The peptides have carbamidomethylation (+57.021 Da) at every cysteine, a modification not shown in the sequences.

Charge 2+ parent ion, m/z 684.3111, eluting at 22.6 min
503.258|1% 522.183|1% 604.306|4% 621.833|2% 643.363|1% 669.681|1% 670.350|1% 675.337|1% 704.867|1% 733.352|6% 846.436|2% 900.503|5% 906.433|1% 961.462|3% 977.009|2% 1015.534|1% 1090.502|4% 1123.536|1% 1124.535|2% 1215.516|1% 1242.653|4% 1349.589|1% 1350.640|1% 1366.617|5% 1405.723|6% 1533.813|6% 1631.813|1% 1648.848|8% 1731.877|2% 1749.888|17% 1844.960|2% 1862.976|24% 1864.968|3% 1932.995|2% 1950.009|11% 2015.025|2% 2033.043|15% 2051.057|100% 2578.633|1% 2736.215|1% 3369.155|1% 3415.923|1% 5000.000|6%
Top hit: YNEDLETAQER, high, 90%
PTMs: none
Chemical formula: C56H86N16O24
Monoisotopic mass: 1366.6001 Da
Error: +5.5 ppm
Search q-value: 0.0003
Order not shown by the fragments: Y1-N2, A8-R11
Fragment ions: 503.258 y4; 522.183 b4; 604.306 y5; 733.352 y6; 846.436 y7; 961.462 y8; 1090.502 y9

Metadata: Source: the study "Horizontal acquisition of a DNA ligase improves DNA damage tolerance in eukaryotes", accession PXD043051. The sample was sourced from Adineta vaga. Recorded for this sample: material: whole animal soluble protein extract. The proteins had been digested by trypsin. What were the spectra measured on? timsTOF Pro.